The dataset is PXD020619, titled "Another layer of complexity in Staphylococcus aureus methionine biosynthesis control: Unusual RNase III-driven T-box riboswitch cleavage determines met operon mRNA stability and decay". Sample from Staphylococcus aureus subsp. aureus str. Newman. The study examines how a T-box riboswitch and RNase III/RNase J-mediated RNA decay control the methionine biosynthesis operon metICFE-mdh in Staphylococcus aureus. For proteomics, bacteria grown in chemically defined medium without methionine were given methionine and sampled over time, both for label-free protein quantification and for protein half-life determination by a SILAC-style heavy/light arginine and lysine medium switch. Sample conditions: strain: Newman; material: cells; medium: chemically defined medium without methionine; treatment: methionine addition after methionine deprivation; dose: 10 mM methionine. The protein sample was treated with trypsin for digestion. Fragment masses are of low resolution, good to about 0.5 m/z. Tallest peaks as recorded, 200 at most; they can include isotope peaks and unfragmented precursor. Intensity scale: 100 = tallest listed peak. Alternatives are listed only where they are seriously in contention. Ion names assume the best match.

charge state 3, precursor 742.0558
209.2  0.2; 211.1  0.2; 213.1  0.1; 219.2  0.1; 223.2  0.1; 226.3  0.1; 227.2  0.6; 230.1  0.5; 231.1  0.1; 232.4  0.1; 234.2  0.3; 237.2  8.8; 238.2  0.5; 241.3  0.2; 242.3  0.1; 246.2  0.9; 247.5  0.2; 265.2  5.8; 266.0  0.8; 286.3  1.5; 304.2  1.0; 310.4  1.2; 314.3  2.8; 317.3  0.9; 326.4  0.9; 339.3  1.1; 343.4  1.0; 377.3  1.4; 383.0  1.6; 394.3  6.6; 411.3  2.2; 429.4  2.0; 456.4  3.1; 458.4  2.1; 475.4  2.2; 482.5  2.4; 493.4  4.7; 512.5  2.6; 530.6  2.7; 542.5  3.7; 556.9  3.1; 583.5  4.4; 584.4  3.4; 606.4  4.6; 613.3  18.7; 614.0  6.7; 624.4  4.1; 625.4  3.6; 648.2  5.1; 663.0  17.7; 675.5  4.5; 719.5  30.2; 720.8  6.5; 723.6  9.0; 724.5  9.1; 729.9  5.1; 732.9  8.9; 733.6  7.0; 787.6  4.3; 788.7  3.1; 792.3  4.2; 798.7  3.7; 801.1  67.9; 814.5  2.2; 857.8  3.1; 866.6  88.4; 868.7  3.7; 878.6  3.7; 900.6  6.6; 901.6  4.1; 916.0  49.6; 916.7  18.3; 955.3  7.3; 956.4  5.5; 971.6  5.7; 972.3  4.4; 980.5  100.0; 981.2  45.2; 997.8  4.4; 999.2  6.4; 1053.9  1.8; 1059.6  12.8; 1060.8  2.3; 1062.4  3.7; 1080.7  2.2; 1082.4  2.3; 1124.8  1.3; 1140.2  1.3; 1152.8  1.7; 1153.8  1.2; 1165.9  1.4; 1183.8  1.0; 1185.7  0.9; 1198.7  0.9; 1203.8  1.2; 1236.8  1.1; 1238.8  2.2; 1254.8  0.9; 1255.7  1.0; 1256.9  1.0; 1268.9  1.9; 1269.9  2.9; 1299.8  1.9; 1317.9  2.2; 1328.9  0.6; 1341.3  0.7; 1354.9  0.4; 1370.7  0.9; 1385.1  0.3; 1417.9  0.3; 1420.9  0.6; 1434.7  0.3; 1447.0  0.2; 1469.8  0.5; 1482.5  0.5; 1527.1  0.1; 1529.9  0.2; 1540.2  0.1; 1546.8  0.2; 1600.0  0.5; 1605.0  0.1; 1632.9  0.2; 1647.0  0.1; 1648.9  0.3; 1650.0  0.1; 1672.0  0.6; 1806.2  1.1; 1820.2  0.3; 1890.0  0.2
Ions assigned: 1059.6 -> y9, 530.6 -> y9++, 613.3 -> y10++ +R[Label:13C(6)15N(4)], 663.0 -> y11++ +V, 719.5 -> y12++ +I, 801.1 -> y13++ +Y, 866.6 -> y14++ +M, 916.0 -> y15++ +V, 980.5 -> y16++ +E, 1062.4 -> y17++ +Y, 265.2 -> b2 +TY, 394.3 -> b3 +E, 493.4 -> b4 +V, 624.4 -> b5 +M, 787.6 -> b6 +Y, 900.6 -> b7 +I, 583.5 -> b9++ +VR[Label:13C(6)15N(4)], 475.4 -> b4-H2O, 237.2 -> a2, 901.6 -> b7 13C, 1060.8 -> y9 13C
Candidate peptides:
- TYEVMYIVR[Label:13C(6)15N(4)]PNIEEDAK[Label:13C(6)15N(2)]K[Label:13C(6)15N(2)], probability 0.99
Molecular formula: C80[13C]18H156N16[15N]8O31S; Theoretical neutral mass: 2223.1456 Da; Mass error: -0.0 ppm; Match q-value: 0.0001; Protein: Small ribosomal subunit protein bS6 (rpsF, A6QE47); Protein positions: 3-20; Organism: Staphylococcus aureus; Order taken from the database: P10-K18